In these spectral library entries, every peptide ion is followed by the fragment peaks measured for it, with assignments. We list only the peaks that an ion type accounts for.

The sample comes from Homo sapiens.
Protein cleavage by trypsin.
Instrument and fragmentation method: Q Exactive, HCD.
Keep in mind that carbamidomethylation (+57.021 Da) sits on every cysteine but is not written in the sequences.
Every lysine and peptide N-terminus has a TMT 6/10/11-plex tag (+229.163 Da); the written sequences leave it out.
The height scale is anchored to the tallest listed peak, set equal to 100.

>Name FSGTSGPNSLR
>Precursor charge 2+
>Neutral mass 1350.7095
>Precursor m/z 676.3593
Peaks
230.17,100 cleaved tag
175.12,71 y_1
766.39,21 b_6
643.36,19 y_6
158.09,16 y_1-NH3
622.34,13 b_4
975.49,13 y_10
349.24,13 a_1
709.37,12 b_5
377.24,11 b_1
730.38,8 y_7
1046.51,7 b_9-H2O
977.49,7 b_8
464.27,7 b_2
888.45,4 y_9
681.38,3 a_5
299.13,3 PNS internal
521.29,3 b_3
375.24,3 y_3
472.25,3 y_4-NH3
667.85,3 precursor-NH3^2+
667.35,2 precursor-H2O^2+
288.20,2 y_2
Certainty: near certain

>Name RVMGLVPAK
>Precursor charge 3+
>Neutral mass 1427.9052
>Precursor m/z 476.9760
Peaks
544.37,100 y_3
376.28,82 y_1
230.17,67 cleaved tag
447.31,65 y_2
758.49,47 a_5
786.49,38 b_5
656.38,33 b_4-NH3
337.20,31 b_4^2+
857.56,31 a_6
393.75,31 b_5^2+
272.69,26 y_3^2+
673.40,25 b_4
769.46,18 b_5-NH3
443.28,13 b_6^2+
468.31,10 b_2-NH3
885.56,9 b_6
599.36,8 b_3-NH3
141.10,7 PA-CO internal
193.64,6 b_1^2+
868.53,5 b_6-NH3
643.43,5 y_4
386.27,5 b_1
169.10,4 PA internal
616.38,2 b_3
308.69,2 b_3^2+
526.36,2 y_3-H2O
645.41,2 a_4
Certainty: near certain

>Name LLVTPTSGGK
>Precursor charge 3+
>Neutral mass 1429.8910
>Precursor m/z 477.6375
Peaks
456.34,100 b_2
555.41,79 b_3
343.25,62 b_1
577.35,59 y_4
230.17,58 cleaved tag
490.32,58 y_3
656.45,45 b_4
433.30,36 y_2
376.28,24 y_1
678.40,19 y_5
171.11,19 TP-CO internal
638.44,19 b_4-H2O
315.26,18 a_1
527.41,10 a_3
428.34,10 a_2
181.10,8 TP-H2O internal
199.11,7 TP internal
628.46,5 a_4
775.45,5 y_6
559.34,4 y_4-H2O
145.06,4 SG internal
217.15,3 y_2^2+
660.38,2 y_5-H2O
757.44,2 y_6-H2O
280.17,2 y_4-H2O^2+
201.12,1 VT internal
Certainty: near certain

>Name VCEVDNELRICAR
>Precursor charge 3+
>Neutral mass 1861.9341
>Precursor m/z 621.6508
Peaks
230.17,100 cleaved tag
516.27,74 y_8^2+
618.31,49 b_3
832.41,45 b_5
394.73,38 y_6^2+
175.12,34 y_1
519.27,28 y_4
658.34,25 y_5-NH3
329.24,21 b_1
489.27,21 b_2
771.43,19 y_6-NH3
590.32,15 a_3
406.19,15 y_3
290.08,13 CE internal
1129.54,12 y_9-NH3
301.24,10 a_1
946.45,10 b_6
133.04,9 imm C(cam)
158.09,9 y_1-NH3
767.86,8 y_12^2+
717.38,8 b_4
900.47,7 y_7-NH3
1075.49,7 b_7
1014.52,6 y_8-NH3
244.09,6 NE internal
262.09,5 CE-CO internal
809.40,3 b_11^2+
246.16,3 y_2
672.84,3 b_9^2+
359.12,3 DNE internal
389.16,2 y_3-NH3
Certainty: near certain

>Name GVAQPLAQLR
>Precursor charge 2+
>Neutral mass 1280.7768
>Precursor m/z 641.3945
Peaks
585.36,100 b_4
230.17,81 cleaved tag
175.12,52 y_1
386.26,36 b_2
457.30,33 b_3
697.43,31 y_6
358.26,29 a_2
287.19,28 b_1
896.53,24 y_8
795.49,19 b_6
866.53,18 b_7
557.36,15 a_4
158.09,15 y_1-NH3
994.59,14 b_8
183.15,13 PL-CO internal
825.49,13 y_7
410.24,11 AQPL internal
680.41,11 y_6-NH3
200.10,10 AQ internal
429.30,9 a_3
282.18,9 PLA internal
211.14,9 PL internal
259.20,8 a_1
271.18,8 y_2-NH3
487.30,8 y_4
767.50,7 a_6
288.20,4 y_2
399.24,4 y_3-NH3
682.41,4 b_5
416.26,3 y_3
398.25,3 y_3-H2O
523.32,3 PLAQL internal
808.47,3 y_7-NH3
313.19,2 LAQ internal
470.27,2 y_4-NH3
Certainty: near certain